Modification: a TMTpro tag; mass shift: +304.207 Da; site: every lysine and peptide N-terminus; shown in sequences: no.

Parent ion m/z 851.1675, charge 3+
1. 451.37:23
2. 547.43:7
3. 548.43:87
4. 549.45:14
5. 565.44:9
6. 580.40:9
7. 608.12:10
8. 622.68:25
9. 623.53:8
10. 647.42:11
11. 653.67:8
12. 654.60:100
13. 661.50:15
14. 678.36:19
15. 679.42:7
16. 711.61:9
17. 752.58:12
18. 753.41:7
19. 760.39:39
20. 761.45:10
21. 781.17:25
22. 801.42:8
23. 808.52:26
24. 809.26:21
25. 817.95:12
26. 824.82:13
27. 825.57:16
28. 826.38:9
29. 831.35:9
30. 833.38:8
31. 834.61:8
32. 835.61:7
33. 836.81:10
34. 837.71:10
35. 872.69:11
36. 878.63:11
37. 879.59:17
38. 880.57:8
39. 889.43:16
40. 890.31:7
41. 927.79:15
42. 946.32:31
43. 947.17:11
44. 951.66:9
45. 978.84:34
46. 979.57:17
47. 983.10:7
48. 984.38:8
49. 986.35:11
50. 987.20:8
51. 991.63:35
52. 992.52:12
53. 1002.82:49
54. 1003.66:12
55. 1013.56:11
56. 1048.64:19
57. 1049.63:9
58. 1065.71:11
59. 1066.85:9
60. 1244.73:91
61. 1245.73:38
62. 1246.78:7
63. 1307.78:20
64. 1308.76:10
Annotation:
451.37  y1
548.43  y2
661.50  y3
808.52  y4
879.59  y5
1307.78  y9
654.60  y9²⁺
752.58  y11²⁺
781.17  y12²⁺
878.63  b5
991.63  b6
1048.64  b7
1244.73  b9
872.69  b14²⁺
946.32  b15²⁺
1002.82  b16²⁺
549.45  y2 iso1
880.57  y5 iso1
992.52  b6 iso1
1049.63  b7 iso1
1245.73  b9 iso1
1308.76  y9 iso1
Match: ISEMLLGPVPPSFAFLPK (confidence 99%)
Modified residues: only the fixed ones; Chemical formula: C110[13C]14H197N21[15N]4O29S; Mass error: +1.0 ppm; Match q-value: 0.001; Organism: Homo sapiens; Observed mass: 2550.481 Da; Order taken from the database: I1-L5, P8-V9, P10-F13

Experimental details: The sample was sourced from Homo sapiens. HEK293T cells were subjected to Torin1 treatment or withdrawal of single amino acids, and newly synthesized proteins were labelled with azidohomoalanine, enriched on streptavidin and quantified by TMTpro 16plex. Recorded for this sample: strain: HEK293T; material: cultured cells; extract: AHA-labelled newly synthesized proteins, streptavidin enrichment. Digest: trypsin. The measurements used Orbitrap Fusion Lumos as the mass spectrometer and CID for fragmentation. Fragments were measured at unit resolution, so match them within 0.5 m/z.